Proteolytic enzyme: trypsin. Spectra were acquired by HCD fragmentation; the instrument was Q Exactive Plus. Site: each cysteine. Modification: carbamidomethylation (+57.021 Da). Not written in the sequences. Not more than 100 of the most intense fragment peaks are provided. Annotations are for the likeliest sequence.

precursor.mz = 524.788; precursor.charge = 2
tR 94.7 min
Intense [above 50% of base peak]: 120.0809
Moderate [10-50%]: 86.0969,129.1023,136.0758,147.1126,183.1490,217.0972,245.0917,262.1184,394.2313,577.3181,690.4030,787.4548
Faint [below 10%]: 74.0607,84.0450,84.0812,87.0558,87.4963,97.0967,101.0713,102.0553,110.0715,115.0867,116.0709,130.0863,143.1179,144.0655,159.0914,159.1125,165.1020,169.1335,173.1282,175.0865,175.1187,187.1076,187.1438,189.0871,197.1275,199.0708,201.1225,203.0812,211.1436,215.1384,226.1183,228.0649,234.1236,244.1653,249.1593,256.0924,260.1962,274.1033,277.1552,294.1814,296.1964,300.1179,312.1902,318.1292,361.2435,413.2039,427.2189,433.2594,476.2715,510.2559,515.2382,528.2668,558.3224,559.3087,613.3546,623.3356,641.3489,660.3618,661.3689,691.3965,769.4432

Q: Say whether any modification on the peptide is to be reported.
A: The answer is no.

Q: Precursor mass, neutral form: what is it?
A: Evaluating 2 × (m/z − 1.00728) gives 1047.561 Da.

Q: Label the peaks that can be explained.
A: 147.1126 -> y_1, 260.1962 -> y_2, 361.2435 -> y_3, 476.2715 -> y_4, 577.3181 -> y_5, 690.4030 -> y_6, 787.4548 -> y_7, 394.2313 -> y_7^2, 262.1184 -> b_2, 129.1023 -> y_1-18, 130.0863 -> y_1-17, 559.3087 -> y_5-18, 769.4432 -> y_7-18, 245.0917 -> b_2-17, 234.1236 -> a_2, 183.1490 -> internal-PL-28, 187.1438 -> internal-LT-28, 197.1275 -> internal-LT-18, 211.1436 -> internal-PL, 215.1384 -> internal-LT, 294.1814 -> internal-PLT-18, 300.1179 -> internal-TDT-18, 312.1902 -> internal-PLT, 318.1292 -> internal-TDT, 427.2189 -> internal-PLTD, 528.2668 -> internal-PLTDT, 641.3489 -> internal-PLTDTL, 74.0607 -> immonium T, 84.0812 -> immonium K-17, 86.0969 -> immonium L/I, 87.0558 -> immonium N, 120.0809 -> immonium F

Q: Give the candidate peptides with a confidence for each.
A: FNPLTDTLK
Chance of being right: 99%

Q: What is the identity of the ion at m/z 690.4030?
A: m/z 690.4030 is labelled y_6, which refers to the last 6 residues (LTDTLK), charge 1+.

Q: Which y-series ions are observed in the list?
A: y1, y2, y3, y4, y5, y6 and y7.